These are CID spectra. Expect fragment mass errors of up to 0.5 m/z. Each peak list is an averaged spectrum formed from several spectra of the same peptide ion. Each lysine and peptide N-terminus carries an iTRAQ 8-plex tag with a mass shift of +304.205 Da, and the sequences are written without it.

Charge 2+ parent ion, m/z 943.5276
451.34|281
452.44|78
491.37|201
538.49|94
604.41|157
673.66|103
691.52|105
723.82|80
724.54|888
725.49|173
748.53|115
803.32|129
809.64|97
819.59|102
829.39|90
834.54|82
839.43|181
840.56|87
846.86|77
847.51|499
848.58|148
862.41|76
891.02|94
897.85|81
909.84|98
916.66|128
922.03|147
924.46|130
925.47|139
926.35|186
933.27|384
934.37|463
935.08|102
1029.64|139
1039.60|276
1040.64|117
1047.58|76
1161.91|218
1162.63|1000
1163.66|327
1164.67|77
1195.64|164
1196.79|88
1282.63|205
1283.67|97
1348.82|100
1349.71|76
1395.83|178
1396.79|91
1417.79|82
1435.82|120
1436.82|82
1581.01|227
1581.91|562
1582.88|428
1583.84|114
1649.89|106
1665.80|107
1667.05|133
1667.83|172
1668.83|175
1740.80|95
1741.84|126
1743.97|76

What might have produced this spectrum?
1) GELSGVSLDWSK: 99%

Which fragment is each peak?
ion	m/z
y(1)	451.34
y(1) 13C	452.44
b(2)	491.37
y(2)	538.49
b(3)	604.41
b(4)	691.52
y(3)	724.54
y(3) 13C	725.49
b(5)	748.53
b(6)-H2O	829.39
y(4)	839.43
y(4) 13C	840.56
b(6)	847.51
b(6) 13C	848.58
parent-H2O^2	934.37
b(8)-H2O	1029.64
y(6)	1039.60
y(6) 13C	1040.64
b(8)	1047.58
b(9)	1162.63
b(9) 13C	1163.66
y(8)	1195.64
y(8) 13C	1196.79
y(9)	1282.63
y(9) 13C	1283.67
b(10)	1348.82
b(10) 13C	1349.71
y(10)	1395.83
y(10) 13C	1396.79
b(11)-H2O	1417.79
b(11)	1435.82
b(11) 13C	1436.82

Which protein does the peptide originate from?
Phosphoribosylamine--glycine ligase, chloroplastic (PUR2, P52420), residues 413 to 424.

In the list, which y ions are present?
y1, y2, y3, y4, y6, y8, y9 and y10.